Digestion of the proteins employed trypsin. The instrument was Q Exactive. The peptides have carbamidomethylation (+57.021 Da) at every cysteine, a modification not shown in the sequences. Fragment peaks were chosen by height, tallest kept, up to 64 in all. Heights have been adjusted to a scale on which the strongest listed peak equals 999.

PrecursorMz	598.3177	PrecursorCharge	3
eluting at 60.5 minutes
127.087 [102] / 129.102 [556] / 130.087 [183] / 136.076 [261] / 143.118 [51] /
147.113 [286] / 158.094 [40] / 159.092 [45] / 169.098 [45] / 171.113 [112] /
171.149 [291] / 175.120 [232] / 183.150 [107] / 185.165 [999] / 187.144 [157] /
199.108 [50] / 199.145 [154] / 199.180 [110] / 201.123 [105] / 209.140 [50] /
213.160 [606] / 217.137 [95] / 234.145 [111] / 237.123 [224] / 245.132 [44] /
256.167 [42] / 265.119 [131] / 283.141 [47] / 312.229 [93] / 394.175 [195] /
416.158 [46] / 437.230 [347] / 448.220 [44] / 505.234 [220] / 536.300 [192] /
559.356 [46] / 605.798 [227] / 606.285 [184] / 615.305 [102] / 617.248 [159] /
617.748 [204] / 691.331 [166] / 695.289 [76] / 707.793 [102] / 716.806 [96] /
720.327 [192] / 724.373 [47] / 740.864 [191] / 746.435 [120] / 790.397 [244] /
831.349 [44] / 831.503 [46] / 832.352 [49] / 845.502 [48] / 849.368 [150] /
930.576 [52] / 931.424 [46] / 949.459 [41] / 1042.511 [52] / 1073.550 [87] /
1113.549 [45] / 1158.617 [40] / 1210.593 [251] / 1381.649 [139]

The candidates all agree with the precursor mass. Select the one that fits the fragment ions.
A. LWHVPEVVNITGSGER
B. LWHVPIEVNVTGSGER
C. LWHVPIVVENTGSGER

C, peptide LWHVPIVVENTGSGER. A count of matched b and y ions gives 6 for A, 7 for B and 10 for C.

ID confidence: 0.99
Peaks accounted for: [(437.230, "b3"), (175.120, "y1"), (505.234, "y5"), (536.300, "b4"), (720.327, "y7"), (606.285, "y6"), (849.368, "y8"), (746.435, "b6"), (312.229, "IVV internal"), (832.352, "y8-NH3"), (845.502, "b7"), (931.424, "y9-NH3"), (159.092, "imm. W"), (448.220, "y4"), (831.349, "y8-H2O"), (158.094, "y1-NH3")]